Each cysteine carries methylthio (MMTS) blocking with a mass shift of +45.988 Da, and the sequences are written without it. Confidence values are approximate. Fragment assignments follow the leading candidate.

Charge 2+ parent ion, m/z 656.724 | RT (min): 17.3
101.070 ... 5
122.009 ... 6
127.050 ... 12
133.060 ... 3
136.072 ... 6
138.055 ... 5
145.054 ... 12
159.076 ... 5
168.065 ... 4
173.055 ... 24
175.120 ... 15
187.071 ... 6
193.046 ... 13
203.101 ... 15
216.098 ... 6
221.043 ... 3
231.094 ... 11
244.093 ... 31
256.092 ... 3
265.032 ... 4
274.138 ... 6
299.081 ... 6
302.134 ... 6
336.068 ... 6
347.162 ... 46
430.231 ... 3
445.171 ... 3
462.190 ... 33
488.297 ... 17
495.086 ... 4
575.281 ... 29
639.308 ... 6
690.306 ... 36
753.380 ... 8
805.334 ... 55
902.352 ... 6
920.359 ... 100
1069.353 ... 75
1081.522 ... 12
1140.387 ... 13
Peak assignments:
175.120,y1 +R
347.162,y3 +GD
462.190,y4 +D
575.281,y5 +I
690.306,y6 +D
805.334,y7 +D
920.359,y8 +D
1069.353,y9 +C
1140.387,y10 +A
173.055,b2 +GD
244.093,b3 +A
445.171,y4-NH3
902.352,y8-H2O
216.098,a3
159.076,internal DA-CO
187.071,internal DA
193.046,internal AC-CO
221.043,internal AC
265.032,internal CD
336.068,internal DAC
495.086,internal CDDD
Interpretation: GDACDDDIDGDR
Reliability: firm
Alternative assignments: nothing close
Calculated mass: 1311.4343 Da
Cleavages seen: 9 of 11
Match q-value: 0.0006
From protein: Cartilage oligomeric matrix protein (COMP, P49747)
Protein's organism: Homo sapiens

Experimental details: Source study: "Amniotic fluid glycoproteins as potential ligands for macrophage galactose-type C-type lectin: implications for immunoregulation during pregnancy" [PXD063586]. Origin (species): Homo sapiens. Conditions of this sample: material: amniotic fluid. The sample was digested using trypsin. The measurements were made on Orbitrap Exploris 480.